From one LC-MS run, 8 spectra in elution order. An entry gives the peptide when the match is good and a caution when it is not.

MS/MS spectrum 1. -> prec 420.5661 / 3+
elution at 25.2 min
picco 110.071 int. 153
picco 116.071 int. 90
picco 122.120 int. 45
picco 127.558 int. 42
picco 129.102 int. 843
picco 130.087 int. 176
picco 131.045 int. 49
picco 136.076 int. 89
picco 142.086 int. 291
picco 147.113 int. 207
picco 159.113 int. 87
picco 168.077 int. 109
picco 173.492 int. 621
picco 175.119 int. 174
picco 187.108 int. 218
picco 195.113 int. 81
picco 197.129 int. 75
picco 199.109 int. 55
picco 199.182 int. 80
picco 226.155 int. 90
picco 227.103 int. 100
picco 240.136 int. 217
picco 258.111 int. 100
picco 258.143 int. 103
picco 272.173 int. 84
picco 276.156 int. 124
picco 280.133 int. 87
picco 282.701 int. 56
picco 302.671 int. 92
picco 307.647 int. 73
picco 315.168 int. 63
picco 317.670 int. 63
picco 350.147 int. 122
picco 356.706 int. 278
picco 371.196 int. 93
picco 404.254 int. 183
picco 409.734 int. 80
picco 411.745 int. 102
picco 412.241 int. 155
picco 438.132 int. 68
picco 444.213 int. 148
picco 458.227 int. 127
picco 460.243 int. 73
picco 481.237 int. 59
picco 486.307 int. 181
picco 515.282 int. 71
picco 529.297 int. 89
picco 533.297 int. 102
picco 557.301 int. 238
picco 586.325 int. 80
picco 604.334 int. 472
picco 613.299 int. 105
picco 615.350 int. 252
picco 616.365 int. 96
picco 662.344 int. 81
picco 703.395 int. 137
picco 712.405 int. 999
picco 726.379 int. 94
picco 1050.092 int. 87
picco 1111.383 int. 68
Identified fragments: 129.102: y1-H2O, 130.087: y1-NH3, 147.113: y1, 159.113: a1, 258.143: y2-H2O, 276.156: y2, 302.671: y5(2+), 315.168: b2, 371.196: QEI internal, 404.254: y3, 444.213: b3, 458.227: AEKE internal, 515.282: y4-H2O, 533.297: y4, 557.301: b4, 586.325: y5-H2O, 604.334: y5, 703.395: y6
Peptide: K(cm)QEIVAEKEK
Reliability: 0.75

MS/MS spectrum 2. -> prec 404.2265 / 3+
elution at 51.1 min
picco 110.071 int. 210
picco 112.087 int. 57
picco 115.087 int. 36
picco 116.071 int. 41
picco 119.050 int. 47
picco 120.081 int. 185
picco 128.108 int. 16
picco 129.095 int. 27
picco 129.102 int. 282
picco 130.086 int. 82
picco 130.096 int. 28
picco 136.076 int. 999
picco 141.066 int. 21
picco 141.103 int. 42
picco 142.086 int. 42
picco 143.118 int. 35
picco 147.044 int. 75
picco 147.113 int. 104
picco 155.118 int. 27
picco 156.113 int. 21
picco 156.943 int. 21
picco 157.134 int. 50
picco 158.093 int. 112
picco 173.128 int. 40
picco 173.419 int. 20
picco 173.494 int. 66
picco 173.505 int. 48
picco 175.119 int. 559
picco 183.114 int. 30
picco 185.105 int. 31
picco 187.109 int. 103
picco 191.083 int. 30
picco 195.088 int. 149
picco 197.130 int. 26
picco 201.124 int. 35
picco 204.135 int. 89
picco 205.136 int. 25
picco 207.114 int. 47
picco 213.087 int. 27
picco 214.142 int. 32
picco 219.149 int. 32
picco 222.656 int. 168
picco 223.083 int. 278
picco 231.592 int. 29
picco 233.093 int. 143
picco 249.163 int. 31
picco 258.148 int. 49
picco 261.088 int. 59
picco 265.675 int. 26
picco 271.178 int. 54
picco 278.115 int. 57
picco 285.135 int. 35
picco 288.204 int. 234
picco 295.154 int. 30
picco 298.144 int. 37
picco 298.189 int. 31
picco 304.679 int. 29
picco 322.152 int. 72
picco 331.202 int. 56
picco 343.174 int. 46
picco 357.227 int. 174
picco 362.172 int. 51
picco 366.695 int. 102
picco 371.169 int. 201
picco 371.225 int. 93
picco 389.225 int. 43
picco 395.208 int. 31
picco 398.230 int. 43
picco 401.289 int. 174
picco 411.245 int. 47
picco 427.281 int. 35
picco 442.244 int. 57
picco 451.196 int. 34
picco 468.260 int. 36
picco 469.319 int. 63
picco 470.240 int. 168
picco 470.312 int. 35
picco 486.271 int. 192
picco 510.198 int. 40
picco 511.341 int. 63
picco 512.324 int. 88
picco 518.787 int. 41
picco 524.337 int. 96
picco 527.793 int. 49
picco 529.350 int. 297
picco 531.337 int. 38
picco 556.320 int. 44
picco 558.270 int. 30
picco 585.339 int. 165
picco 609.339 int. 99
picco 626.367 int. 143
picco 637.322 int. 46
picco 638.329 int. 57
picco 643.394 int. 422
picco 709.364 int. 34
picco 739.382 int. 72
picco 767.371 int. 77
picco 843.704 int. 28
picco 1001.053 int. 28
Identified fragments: 112.087: R-NH3 immonium, 158.093: y1-NH3, 175.119: y1, 185.105: b1, 214.142: y3-NH3(2+), 222.656: y3(2+), 298.144: PAE internal, 343.174: a3, 371.169: b3, 371.225: y6(2+), 398.230: p-H2O(3+), 427.281: y3-NH3, 442.244: a4, 470.240: b4, 518.787: b9(2+), 556.320: y4-NH3, 638.329: b6, 739.382: a7, 767.371: b7
Peptide: (fo)-RGEVPAELRR
Reliability: 0.45

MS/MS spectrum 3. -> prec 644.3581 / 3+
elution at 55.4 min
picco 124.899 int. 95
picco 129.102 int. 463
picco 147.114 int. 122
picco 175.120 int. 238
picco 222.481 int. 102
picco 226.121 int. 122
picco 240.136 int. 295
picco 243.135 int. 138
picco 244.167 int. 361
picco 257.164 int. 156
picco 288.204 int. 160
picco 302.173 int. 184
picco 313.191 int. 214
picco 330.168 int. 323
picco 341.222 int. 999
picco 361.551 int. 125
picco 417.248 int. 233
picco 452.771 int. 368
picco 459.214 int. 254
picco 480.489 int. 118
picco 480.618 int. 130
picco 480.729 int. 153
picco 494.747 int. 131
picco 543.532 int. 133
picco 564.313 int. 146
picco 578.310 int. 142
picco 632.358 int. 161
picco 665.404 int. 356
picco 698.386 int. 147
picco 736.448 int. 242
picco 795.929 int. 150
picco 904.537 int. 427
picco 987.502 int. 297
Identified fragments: 129.102: y1-H2O, 147.114: y1, 226.121: PQ internal, 240.136: PAA internal, 243.135: LE internal, 244.167: y2, 257.164: QK internal, 302.173: a3, 313.191: KPS internal, 330.168: b3, 341.222: y3, 452.771: y9(2+), 459.214: b4, 665.404: y6, 736.448: y7, 795.929: b15(2+), 904.537: y9
Peptide: (fo)-STLEQKPSKPAAPQVPPK
Reliability: 0.35

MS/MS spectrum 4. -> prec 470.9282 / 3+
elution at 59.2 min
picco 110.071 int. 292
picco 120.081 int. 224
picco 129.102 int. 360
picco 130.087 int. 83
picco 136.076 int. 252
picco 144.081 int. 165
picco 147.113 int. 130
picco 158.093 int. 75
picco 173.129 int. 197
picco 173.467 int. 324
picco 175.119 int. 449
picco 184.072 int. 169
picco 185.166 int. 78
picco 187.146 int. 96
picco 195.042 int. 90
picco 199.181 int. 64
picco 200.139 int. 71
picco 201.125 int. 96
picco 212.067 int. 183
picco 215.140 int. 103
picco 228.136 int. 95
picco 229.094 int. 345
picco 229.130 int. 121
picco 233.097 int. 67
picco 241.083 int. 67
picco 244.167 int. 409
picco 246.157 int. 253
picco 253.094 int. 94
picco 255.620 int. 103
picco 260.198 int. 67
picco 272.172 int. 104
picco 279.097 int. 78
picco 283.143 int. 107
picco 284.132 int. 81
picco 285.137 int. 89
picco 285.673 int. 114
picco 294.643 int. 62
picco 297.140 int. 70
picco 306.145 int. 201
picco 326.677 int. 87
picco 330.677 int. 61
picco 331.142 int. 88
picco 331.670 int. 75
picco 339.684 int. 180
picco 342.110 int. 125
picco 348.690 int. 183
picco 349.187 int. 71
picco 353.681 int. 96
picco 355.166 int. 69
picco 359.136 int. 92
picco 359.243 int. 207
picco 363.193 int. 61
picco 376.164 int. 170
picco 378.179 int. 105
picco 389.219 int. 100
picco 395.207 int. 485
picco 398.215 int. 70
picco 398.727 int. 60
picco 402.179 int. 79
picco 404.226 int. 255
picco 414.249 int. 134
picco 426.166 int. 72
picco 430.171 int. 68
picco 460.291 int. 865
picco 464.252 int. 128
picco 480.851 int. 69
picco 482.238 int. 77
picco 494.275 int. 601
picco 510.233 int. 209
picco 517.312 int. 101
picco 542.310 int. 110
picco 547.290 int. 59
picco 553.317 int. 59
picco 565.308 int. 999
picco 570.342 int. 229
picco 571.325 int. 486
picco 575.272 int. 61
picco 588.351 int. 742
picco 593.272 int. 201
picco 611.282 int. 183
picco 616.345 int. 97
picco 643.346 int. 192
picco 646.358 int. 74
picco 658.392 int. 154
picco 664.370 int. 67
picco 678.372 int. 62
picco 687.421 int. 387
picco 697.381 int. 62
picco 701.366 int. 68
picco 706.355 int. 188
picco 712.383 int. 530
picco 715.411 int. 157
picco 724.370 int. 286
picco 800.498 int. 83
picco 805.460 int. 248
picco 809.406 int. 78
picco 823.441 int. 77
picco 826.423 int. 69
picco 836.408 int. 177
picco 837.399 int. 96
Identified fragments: 110.071: H immonium, 158.093: y1-NH3, 175.119: y1, 229.130: y2-NH3, 246.157: y2, 255.620: b4(2+), 285.673: y5-H2O(2+), 297.140: b5-H2O(2+), 306.145: b5(2+), 353.681: b6-H2O(2+), 355.166: b3-H2O, 359.243: y3, 460.291: y4, 482.238: a4, 510.233: b4, 570.342: y5-H2O, 571.325: y5-NH3, 588.351: y5, 593.272: b5-H2O, 611.282: b5, 687.421: y6, 706.355: b6-H2O, 724.370: b6, 800.498: y7, 823.441: b7
Peptide: (fo)-TKDHTLVQTIAR
Reliability: 0.80

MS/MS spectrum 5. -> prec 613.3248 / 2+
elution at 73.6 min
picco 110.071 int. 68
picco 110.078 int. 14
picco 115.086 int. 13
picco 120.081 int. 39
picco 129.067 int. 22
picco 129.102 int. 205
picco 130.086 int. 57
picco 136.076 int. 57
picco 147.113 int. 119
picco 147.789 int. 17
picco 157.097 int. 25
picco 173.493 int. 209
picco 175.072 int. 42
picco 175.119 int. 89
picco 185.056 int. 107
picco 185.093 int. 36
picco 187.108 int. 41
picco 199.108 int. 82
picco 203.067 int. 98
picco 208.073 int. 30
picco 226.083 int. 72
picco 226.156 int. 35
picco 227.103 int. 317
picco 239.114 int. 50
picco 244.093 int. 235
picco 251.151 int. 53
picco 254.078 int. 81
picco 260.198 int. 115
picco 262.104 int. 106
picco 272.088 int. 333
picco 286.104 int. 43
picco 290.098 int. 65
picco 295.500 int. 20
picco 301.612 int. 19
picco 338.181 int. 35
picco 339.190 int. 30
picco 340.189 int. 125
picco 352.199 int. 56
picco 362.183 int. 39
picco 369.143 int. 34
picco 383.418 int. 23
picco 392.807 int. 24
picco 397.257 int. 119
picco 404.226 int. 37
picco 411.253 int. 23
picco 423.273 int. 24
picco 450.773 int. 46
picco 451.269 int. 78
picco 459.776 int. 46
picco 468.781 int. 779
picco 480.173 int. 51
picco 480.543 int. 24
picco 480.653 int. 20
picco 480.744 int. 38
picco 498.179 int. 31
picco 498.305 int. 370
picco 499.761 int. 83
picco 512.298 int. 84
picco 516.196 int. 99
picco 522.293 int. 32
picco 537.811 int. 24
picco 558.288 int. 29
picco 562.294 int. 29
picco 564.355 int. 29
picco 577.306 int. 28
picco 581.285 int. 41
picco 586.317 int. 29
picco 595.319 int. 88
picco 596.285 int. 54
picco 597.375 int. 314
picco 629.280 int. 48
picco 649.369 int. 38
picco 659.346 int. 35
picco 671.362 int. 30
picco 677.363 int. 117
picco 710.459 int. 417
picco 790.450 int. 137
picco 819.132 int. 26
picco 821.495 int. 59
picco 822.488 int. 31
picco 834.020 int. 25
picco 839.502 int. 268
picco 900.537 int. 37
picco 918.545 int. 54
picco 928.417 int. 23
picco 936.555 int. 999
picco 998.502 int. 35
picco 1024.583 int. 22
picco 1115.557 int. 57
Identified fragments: 110.071: H immonium, 129.102: y1-H2O, 130.086: y1-NH3, 147.113: y1, 157.097: SP-CO internal, 175.072: a2, 185.056: b2-H2O, 185.093: SP internal, 199.108: PE-CO internal, 203.067: b2, 227.103: PE internal, 239.114: TH internal, 251.151: HL internal, 260.198: y2, 262.104: a3, 272.088: b3-H2O, 290.098: b3, 338.181: VTH internal, 340.189: PEL internal, 352.199: THL internal, 369.143: b4-H2O, 397.257: y3, 411.253: y7-H2O(2+), 451.269: LVTH internal, 459.776: y8-H2O(2+), 468.781: y8(2+), 498.305: y4, 512.298: y9(2+), 516.196: b5, 597.375: y5, 629.280: b6, 677.363: PELVTH internal, 710.459: y6, 821.495: y7-H2O, 839.502: y7, 918.545: y8-H2O, 936.555: y8
Peptide: (fo)-SSSPELVTHLK
Reliability: 0.85
Formula: C53H88N14O19
Precursor error: +0.0 ppm
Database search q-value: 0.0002

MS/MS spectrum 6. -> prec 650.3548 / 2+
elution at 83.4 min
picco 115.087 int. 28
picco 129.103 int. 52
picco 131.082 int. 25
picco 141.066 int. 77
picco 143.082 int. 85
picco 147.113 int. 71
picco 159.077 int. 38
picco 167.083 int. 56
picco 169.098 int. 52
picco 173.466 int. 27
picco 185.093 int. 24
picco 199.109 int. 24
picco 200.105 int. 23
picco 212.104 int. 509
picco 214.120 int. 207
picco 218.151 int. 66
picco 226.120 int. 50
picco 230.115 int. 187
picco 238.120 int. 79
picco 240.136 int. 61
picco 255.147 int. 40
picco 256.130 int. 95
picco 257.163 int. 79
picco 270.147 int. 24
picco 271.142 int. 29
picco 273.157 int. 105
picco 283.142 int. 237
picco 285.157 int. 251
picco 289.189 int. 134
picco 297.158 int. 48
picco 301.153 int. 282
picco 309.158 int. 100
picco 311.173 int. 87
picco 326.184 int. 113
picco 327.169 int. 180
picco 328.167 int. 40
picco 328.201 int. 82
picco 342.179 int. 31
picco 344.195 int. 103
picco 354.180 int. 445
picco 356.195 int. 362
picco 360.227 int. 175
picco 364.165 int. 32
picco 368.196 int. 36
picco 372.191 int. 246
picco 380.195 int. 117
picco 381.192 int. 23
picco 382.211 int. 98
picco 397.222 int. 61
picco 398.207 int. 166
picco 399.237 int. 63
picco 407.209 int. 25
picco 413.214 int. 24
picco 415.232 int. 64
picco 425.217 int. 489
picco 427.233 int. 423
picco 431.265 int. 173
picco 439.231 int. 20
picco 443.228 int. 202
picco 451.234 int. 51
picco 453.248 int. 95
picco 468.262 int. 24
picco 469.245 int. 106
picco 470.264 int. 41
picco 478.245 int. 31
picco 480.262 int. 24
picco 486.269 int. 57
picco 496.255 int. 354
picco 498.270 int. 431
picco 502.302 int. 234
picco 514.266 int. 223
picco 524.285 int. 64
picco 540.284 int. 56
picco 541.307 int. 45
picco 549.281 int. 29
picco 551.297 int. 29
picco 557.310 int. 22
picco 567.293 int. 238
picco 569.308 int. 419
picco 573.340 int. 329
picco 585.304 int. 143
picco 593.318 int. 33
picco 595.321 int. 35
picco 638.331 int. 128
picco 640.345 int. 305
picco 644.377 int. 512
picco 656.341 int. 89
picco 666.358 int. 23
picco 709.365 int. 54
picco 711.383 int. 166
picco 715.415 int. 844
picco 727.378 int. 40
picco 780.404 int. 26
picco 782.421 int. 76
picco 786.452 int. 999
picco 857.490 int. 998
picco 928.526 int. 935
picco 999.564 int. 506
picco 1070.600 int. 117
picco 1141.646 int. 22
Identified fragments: -
Peptide: unknown

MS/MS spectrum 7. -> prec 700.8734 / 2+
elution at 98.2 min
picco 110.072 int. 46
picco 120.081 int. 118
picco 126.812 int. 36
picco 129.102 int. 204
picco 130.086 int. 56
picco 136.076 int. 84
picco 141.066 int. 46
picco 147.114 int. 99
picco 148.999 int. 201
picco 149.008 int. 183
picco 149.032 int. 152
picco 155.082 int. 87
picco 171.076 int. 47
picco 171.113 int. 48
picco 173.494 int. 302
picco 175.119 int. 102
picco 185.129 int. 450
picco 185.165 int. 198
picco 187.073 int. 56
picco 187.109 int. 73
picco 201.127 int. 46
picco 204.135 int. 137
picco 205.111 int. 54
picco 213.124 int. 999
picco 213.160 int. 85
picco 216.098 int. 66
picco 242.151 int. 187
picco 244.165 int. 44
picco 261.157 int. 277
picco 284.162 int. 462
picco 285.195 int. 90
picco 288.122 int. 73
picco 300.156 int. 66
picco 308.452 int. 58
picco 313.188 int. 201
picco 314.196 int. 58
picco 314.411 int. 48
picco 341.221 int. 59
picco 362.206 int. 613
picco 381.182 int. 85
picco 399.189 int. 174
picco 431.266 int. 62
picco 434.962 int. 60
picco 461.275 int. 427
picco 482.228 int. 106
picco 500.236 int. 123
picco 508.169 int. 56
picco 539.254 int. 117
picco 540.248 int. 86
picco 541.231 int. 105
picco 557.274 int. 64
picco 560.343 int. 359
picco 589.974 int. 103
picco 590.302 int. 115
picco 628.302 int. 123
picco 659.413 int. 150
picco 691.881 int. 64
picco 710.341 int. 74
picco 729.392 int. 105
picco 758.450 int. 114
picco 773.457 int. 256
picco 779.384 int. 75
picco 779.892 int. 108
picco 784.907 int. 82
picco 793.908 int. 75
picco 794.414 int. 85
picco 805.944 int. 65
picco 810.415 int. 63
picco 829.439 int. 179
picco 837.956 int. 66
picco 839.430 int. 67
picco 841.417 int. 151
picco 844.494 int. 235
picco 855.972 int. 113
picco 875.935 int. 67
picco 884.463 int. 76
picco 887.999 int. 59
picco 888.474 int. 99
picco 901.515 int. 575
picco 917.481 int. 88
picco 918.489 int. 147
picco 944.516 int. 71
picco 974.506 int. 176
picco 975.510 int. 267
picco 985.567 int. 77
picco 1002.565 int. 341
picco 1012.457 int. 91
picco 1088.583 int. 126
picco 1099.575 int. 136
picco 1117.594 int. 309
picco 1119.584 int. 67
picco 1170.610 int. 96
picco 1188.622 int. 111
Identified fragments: 129.102: y1-H2O, 130.086: y1-NH3, 147.114: y1, 185.129: a2, 187.073: AD internal, 187.109: y2-NH3, 201.127: VT internal, 204.135: y2, 213.124: b2, 216.098: TGG internal, 261.157: y3, 284.162: b3, 288.122: ADT internal, 300.156: IAD internal, 313.188: NVV internal, 362.206: y4, 381.182: b4-H2O, 399.189: b4, 461.275: y5, 482.228: b5-H2O, 500.236: b5, 539.254: b6-H2O, 560.343: y6, 628.302: b7, 659.413: y7, 773.457: y8, 841.417: b9, 844.494: y9, 901.515: y10, 1002.565: y11, 1099.575: y12-H2O, 1117.594: y12, 1170.610: y13-H2O, 1188.622: y13
Peptide: (fo)-AIADTGANVVVTGGK
Reliability: 0.90
Formula: C59H101N17O22
Precursor error: +1.1 ppm
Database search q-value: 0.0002

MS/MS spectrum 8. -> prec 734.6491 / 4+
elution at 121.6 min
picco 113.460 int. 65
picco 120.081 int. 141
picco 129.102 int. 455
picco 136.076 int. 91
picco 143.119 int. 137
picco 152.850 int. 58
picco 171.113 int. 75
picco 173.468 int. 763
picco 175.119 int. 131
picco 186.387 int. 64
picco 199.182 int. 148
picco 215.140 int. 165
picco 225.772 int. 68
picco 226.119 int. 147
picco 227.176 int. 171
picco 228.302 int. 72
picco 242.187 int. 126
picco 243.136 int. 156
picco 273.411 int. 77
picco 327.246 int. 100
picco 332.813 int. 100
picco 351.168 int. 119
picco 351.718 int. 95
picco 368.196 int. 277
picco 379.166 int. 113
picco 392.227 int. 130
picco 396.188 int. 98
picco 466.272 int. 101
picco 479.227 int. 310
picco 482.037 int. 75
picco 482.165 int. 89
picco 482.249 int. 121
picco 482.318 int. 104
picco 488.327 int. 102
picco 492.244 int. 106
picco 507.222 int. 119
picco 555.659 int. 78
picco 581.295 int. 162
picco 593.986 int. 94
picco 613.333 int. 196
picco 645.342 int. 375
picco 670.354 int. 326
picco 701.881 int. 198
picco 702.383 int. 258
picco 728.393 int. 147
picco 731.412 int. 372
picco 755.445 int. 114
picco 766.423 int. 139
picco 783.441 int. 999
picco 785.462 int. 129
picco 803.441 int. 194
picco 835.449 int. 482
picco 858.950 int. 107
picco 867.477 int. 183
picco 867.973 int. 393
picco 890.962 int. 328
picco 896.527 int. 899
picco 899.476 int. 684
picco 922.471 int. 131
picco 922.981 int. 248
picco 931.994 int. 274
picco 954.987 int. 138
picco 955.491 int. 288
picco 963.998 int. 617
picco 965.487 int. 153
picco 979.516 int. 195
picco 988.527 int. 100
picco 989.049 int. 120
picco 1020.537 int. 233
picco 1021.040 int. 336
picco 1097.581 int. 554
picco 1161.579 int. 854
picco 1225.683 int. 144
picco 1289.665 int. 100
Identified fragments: 143.119: a2, 171.113: b2, 175.119: y1, 199.182: LL-CO internal, 215.140: LE-CO internal, 227.176: LL internal, 242.187: IK internal, 243.136: LE internal, 392.227: b8(2+), 396.188: QD(-h2o)GI internal, 488.327: y4, 581.295: y10(2+), 645.342: y11(2+), 670.354: b7, 701.881: y12(2+), 702.383: y12(2+) isotope, 731.412: y7, 755.445: a8, 766.423: b8-NH3, 783.441: b8, 835.449: y15(2+), 867.477: y16-CH4SO(2+), 890.962: y16-NH3(2+), 896.527: b9, 899.476: y16(2+), 931.994: y17-CH4SO(2+), 954.987: y17-H2O(2+), 955.491: y17-NH3(2+), 963.998: y17(2+), 1020.537: y18(2+), 1021.040: y18(2+) isotope, 1097.581: y10-CH4SO, 1161.579: y10, 1225.683: y11-CH4SO, 1289.665: y11
Peptide: GIDKQGALLLEQD(-h2o)GIIKPWM(ox)GGEISLR
Reliability: 0.80
Other possibilities: GIDKQGALLLEQD(-h2o)GIIKPW(ox)MGGEISLR - 0.05

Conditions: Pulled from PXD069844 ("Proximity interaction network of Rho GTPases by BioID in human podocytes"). The sample comes from Homo sapiens. BioID proximity labelling in immortalized human podocytes with BirA-tagged RhoA, Rac1 and Cdc42 baits. Baits cover wild-type, nucleotide-free and constitutively active forms to map interactors of each nucleotide state. Sample details: material: immortalized podocytes, streptavidin pulldown; treatment: BioID bait Cdc42; genotype: wild type. The proteins had been digested by trypsin. Acquisition was done on Orbitrap Fusion.